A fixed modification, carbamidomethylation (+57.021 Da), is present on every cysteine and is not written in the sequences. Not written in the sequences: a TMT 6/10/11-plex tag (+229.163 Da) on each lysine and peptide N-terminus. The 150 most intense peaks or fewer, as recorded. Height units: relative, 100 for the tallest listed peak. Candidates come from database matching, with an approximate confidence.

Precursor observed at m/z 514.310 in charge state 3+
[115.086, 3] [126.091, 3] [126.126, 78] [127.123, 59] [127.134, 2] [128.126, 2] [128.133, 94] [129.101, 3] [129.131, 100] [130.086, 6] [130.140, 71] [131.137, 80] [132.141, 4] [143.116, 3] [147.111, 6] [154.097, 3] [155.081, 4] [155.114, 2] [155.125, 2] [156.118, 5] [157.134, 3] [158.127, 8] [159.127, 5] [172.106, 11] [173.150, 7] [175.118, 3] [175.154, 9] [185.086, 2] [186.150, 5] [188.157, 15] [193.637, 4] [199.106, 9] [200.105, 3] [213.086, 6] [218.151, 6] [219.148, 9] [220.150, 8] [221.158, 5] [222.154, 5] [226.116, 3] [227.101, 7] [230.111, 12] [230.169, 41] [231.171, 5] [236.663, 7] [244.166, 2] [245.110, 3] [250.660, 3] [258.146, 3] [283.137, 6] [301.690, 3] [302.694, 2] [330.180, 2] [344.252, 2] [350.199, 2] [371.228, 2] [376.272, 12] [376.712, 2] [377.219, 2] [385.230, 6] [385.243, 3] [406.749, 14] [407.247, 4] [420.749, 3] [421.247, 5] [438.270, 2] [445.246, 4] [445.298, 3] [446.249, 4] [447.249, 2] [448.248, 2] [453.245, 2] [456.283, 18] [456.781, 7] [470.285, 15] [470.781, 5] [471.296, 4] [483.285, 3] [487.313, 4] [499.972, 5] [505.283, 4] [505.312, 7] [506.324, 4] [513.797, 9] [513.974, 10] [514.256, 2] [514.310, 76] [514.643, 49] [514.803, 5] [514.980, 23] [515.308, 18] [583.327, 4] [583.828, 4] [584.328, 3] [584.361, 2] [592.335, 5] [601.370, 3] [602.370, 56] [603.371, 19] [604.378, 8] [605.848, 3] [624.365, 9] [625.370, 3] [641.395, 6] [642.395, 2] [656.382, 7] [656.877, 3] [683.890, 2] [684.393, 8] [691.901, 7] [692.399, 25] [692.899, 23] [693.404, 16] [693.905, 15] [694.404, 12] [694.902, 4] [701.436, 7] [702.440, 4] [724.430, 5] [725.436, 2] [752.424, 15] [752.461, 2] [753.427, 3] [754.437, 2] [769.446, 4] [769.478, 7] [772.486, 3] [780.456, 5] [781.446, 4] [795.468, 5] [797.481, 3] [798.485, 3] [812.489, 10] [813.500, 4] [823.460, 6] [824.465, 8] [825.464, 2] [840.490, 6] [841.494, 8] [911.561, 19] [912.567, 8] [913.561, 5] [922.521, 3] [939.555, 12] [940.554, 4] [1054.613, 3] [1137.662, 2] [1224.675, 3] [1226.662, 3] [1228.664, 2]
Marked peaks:
376.272  y1 +K
505.312  y2 +E
602.370  y3 +P
301.690  y3²⁺
701.436  y4 +V
772.486  y5 +A
1054.613  y8 +PGQ
605.848  y9²⁺ +R
487.313  b2 +TR
244.166  b2²⁺
584.361  b3 +P
641.395  b4 +G
769.446  b5 +Q
385.230  b5²⁺
840.490  b6 +A
420.749  b6²⁺
939.555  b7 +V
470.285  b7²⁺
583.327  b9²⁺ +PE
624.365  b4-NH3
752.424  b5-NH3
376.712  b5-NH3²⁺
823.460  b6-NH3
922.521  b7-NH3
812.489  a6
911.561  a7
514.310  precursor³⁺
283.137  internal PGQ
453.245  internal PGQAV
230.169  intact tag
126.126  tag reporter
127.123  tag reporter
127.134  tag reporter
128.126  tag reporter
128.133  tag reporter
129.131  tag reporter
130.140  tag reporter
131.137  tag reporter
132.141  tag reporter iso1
231.171  intact tag iso1
514.643  precursor³⁺ iso1
514.980  precursor³⁺ iso2
583.828  b9²⁺ iso1
584.328  b9²⁺ iso2
603.371  y3 iso1
604.378  y3 iso2
625.370  b4-NH3 iso1
642.395  b4 iso1
702.440  y4 iso1
753.427  b5-NH3 iso1
754.437  b5-NH3 iso2
912.567  a7 iso1
940.554  b7 iso1
Best match: TRPGQAVPEK (confident)
PTMs: only the fixed ones
Formula: C62[13C]8H119N17[15N]2O19
Monoisotopic mass: 1539.9139 Da
Matched intensity: 64%
Cleavages seen: 9 of 9
Order taken from the database: none

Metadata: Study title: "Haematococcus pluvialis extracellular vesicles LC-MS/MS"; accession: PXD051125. The sample: organism: Haematococcus pluvialis; material: extracellular vesicles from culture medium; treatment: high light (350 µmol/m2/s) and sodium acetate (45 mM) stress; extract: exosome protein extraction kit, tryptic peptides; method: TMT labelling, HPLC fractionation, LC-MS/MS. Protease for the digest: trypsin.